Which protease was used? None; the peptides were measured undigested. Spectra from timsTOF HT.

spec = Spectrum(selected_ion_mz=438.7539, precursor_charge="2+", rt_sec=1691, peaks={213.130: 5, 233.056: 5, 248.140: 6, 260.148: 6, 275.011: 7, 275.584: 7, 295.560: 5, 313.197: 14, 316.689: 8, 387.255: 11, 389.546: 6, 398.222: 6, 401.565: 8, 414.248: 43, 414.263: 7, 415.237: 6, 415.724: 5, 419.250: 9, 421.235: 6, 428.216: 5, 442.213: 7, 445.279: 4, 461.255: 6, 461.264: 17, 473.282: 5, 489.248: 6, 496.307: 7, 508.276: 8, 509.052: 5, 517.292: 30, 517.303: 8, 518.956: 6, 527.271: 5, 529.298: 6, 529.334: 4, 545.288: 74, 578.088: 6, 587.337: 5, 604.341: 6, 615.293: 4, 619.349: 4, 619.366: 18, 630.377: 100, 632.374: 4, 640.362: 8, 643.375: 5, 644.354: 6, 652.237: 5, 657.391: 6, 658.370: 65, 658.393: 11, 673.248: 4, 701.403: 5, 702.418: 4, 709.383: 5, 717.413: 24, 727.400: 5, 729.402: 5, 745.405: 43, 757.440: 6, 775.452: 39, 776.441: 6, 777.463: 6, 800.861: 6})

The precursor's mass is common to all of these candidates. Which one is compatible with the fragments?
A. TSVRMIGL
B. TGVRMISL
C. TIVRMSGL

Answer: B
b and y ions matched in the spectrum: 2 for A, 6 for B and 2 for C.

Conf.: high
Identified fragments:
313.197 → internal GVR
414.248 → b4
517.292 → a5
545.288 → b5
619.366 → y5
630.377 → a6
640.362 → b6-H2O
658.370 → b6
701.403 → y6-NH3
717.413 → a7
727.400 → b7-H2O
745.405 → b7
757.440 → y7-H2O
775.452 → y7